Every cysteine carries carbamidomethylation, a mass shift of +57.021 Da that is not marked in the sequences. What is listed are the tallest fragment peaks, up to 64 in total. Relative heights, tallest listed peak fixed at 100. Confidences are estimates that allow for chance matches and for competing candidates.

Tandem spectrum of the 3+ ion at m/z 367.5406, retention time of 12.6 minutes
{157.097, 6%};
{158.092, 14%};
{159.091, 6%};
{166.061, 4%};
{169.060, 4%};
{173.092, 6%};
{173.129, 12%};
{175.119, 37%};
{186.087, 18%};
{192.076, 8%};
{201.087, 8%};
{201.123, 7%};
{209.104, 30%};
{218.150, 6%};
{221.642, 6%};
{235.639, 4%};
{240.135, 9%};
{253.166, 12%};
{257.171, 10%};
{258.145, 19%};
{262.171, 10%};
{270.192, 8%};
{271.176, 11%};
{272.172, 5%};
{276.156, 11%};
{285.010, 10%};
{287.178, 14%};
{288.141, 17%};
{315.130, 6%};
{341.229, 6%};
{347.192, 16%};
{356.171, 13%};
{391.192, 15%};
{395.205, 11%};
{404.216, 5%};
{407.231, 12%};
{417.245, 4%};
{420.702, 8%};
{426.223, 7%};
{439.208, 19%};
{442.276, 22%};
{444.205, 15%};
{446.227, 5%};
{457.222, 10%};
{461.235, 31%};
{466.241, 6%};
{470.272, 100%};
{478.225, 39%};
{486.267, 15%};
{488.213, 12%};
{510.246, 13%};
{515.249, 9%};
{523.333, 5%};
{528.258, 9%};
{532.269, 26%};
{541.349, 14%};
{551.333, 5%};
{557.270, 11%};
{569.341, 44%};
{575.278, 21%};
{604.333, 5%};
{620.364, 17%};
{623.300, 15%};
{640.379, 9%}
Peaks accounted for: 276.156 [y2] | 347.192 [y3] | 461.235 [y4] | 532.269 [y5] | 270.192 [b2] | 341.229 [b3] | 470.272 [b4] | 235.639 [b4++] | 569.341 [b5] | 640.379 [b6] | 258.145 [y2-H2O] | 444.205 [y4-NH3] | 515.249 [y5-NH3] | 253.166 [b2-NH3] | 551.333 [b5-H2O] | 442.276 [a4] | 541.349 [a5] | 315.130 [NAE internal]
Likeliest peptide: LRAEVANAEK (confidence 0.99)
Elemental formula: C46H81N15O16
Share of listed intensity explained: 40%
Cleavages seen: 7 of 9
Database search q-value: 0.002
Order not fixed by the main ion series: L1-R2, E9-K10

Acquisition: The sample derives from Nicotiana benthamiana. Conditions of this sample: material: leaf. Digestion enzyme: trypsin. MS2 spectra: HCD, acquired on Q Exactive.